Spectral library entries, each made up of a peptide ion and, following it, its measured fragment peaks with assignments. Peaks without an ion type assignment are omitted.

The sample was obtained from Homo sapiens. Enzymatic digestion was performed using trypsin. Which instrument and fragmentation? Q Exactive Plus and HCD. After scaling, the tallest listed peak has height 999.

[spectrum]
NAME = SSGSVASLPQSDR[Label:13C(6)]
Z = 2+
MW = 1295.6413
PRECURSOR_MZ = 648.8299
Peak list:
147.077 : 57 a2+
157.061 : 55 b2-H2O+
175.072 : 116 b2+
181.139 : 183 y1+
214.083 : 172 b3-H2O+
232.093 : 67 b3+
301.116 : 251 b4-H2O+
313.152 : 46 int PQS
319.125 : 147 b4+
400.184 : 151 b5-H2O+
591.283 : 192 y5-NH3+
608.310 : 881 y5+
721.393 : 155 y6+
808.427 : 683 y7+
879.463 : 999 y8+
978.532 : 214 y9+
1122.591 : 114 y11+
Conf.: 0.99

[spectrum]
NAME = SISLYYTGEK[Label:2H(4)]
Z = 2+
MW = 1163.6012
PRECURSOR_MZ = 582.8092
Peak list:
133.128 : 17 y1-H2O+
136.076 : 68 Imm-Y
151.138 : 22 y1+
173.129 : 999 a2+
201.124 : 194 b2+
262.171 : 11 y2-H2O+
265.119 : 16 int YT
270.145 : 68 b3-H2O+
280.181 : 15 y2+
288.156 : 48 b3+
299.140 : 15 int YY-CO
327.135 : 11 int YY
337.203 : 71 y3+
364.188 : 44 int SLY
383.229 : 15 b4-H2O+
420.239 : 11 y4-H2O+
438.250 : 126 y4+
451.186 : 14 int YTGE
601.313 : 120 y5+
746.367 : 10 y6-H2O+
764.377 : 191 y6+
877.459 : 54 y7+
946.475 : 24 y8-H2O+
964.494 : 356 y8+
Conf.: 0.99

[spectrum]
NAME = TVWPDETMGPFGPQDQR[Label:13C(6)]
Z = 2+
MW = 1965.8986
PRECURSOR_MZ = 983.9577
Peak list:
159.092 : 999 Imm-W
173.129 : 222 a2+
201.123 : 188 b2+
213.086 : 108 int PD
309.199 : 311 y2+
342.129 : 131 int PDE
387.202 : 54 b3+
504.256 : 156 y9++
649.343 : 124 y5+
706.362 : 231 y6+
790.856 : 240 y14++
874.888 : 52 y15-H2O++
875.388 : 139 y15-NH3++
883.907 : 328 y15++
950.483 : 336 y8+
1007.501 : 621 y9+
1138.545 : 279 y10+
1239.586 : 257 y11+
1368.629 : 141 y12+
1483.651 : 111 y13+
1580.711 : 884 y14+
1766.763 : 61 y15+
Conf.: 0.99

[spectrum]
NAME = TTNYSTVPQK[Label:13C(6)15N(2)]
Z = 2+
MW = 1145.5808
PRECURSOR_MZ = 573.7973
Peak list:
136.076 : 60 Imm-Y
137.117 : 27 y1-H2O+
155.127 : 62 y1+
175.108 : 336 a2+
185.092 : 124 b2-H2O+
198.124 : 26 int PQ-CO
203.103 : 212 b2+
216.098 : 81 int TN
226.119 : 245 int PQ
250.119 : 151 int NY-CO
265.176 : 20 y2-H2O+
266.158 : 35 y2-NH3+
278.114 : 68 int NY
283.186 : 39 y2+
299.136 : 68 b3-H2O+
317.146 : 57 b3+
362.228 : 43 y3-H2O+
363.214 : 17 y3-NH3+
380.239 : 999 y3+
452.215 : 17 a4+
479.307 : 64 y4+
480.209 : 22 b4+
549.233 : 17 b5-H2O+
565.282 : 14 precursor-NH3++
580.357 : 62 y5+
667.387 : 254 y6+
830.451 : 146 y7+
927.466 : 38 y8-NH3+
944.493 : 174 y8+
Conf.: 0.99